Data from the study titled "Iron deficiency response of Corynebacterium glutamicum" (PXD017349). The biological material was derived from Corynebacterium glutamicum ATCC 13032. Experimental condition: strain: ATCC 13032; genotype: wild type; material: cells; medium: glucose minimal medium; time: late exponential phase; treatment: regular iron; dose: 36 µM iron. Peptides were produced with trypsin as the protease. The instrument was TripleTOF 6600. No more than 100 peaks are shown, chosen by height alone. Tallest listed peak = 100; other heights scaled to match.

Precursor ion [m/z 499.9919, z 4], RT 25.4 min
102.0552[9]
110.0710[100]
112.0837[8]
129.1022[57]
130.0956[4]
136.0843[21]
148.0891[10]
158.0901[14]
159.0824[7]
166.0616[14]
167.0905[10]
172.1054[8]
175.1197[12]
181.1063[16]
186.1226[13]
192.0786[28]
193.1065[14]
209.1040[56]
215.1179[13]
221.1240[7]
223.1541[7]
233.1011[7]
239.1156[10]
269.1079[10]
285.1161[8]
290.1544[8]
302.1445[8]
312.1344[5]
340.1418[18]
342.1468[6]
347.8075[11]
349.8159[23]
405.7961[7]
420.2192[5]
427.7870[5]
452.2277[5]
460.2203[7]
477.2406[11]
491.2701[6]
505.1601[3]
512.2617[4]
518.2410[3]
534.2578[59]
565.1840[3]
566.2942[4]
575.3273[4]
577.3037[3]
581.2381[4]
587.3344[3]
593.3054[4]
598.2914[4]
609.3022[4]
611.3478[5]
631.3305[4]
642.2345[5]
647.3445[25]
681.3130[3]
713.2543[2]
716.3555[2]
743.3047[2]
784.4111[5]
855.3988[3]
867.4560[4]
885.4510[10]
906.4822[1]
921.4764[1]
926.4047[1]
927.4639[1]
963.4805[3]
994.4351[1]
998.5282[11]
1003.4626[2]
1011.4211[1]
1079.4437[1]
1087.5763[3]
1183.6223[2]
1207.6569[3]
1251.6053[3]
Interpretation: AHMEEDTGKLTHLGGTSGR
Reliability: near certain, 99%
Calculated monoisotopic mass: 1995.9432 Da | Backbone bonds with an ion: 11 of 18 | Measured neutral mass: 1995.938 Da | Order taken from the database: A1-H2, E4-D6, T7-K9, T16-G18
Labelled peaks:
immonium E: 102.0552
immonium H: 110.0710
y1-NH3: 158.0901
y1: 175.1197
a2: 181.1063
GK internal: 186.1226
b2: 209.1040
y2-NH3: 215.1179
TH internal: 239.1156
HM internal: 269.1079
y3-NH3: 302.1445
b3: 340.1418
y4: 420.2192
y5-NH3: 460.2203
y5: 477.2406
MEED internal: 505.1601
y6: 534.2578
y7: 647.3445
b6: 713.2543
y8: 784.4111
y9-H2O: 867.4560
y9: 885.4510
y10: 998.5282